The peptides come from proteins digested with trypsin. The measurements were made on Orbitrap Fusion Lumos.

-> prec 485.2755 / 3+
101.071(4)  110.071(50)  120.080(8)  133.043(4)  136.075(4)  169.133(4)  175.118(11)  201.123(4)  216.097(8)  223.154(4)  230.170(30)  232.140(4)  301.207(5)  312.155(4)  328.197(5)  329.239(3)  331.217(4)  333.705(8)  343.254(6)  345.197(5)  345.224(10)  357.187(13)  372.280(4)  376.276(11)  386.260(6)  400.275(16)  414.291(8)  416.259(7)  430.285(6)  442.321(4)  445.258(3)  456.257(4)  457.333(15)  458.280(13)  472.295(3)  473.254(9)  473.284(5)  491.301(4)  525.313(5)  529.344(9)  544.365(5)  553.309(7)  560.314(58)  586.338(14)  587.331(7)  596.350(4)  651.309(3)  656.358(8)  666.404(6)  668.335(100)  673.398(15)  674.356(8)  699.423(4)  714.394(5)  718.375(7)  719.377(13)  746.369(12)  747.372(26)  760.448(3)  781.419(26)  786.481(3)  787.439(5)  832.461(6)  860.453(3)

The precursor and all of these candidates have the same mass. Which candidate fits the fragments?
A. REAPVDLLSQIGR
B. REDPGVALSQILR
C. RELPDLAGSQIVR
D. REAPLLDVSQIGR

(A)

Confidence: high
Peak annotations:
  101.071 imm(Q)
  175.118 y1
  232.140 y2
  312.155 int PVD
  328.197 y3-NH3
  345.224 y3
  357.187 b3
  456.257 y4-NH3
  473.284 y4
  525.313 a5
  553.309 b5
  560.314 y5
  651.309 b6-NH3
  668.335 b6
  673.398 y6
  781.419 b7
  786.481 y7